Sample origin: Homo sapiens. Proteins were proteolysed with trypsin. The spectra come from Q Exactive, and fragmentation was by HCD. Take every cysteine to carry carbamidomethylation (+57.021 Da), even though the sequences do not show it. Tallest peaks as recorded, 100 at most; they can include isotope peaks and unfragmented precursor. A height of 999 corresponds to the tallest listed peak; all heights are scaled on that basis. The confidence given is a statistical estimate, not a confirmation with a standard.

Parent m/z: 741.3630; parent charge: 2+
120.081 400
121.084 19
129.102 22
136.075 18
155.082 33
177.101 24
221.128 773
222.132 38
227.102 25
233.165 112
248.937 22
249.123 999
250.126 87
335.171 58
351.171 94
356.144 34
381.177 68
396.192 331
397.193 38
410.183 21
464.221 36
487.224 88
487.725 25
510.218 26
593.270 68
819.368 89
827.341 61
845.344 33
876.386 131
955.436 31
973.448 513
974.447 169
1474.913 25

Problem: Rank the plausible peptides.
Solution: TFFIPGPEETSEK
Posterior probability: 0.99
Other possibilities: n/a

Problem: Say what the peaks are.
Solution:
120.08 immonium F
121.08 immonium F iso1
129.10 y1-18
155.08 internal PG
221.13 a2
222.13 a2 iso1
227.10 internal PE
249.12 b2
250.13 b2 iso1
356.14 internal PEE
381.18 internal PGPE
396.19 b3
397.19 b3 iso1
410.18 y7^2
487.22 y9^2
487.73 y9^2 iso1
510.22 internal PGPEE
593.27 y5
819.37 y7
876.39 y8
955.44 y9-18
973.45 y9
974.45 y9 iso1

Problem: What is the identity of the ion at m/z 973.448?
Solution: Assignment for m/z 973.448: y9, i.e. the last 9 residues (PGPEETSEK), charge 1+.

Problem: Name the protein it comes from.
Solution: Phosphatidylinositol 3,4,5-trisphosphate 3-phosphatase and dual-specificity protein phosphatase PTEN (PTEN, P60484), residues 277 to 289.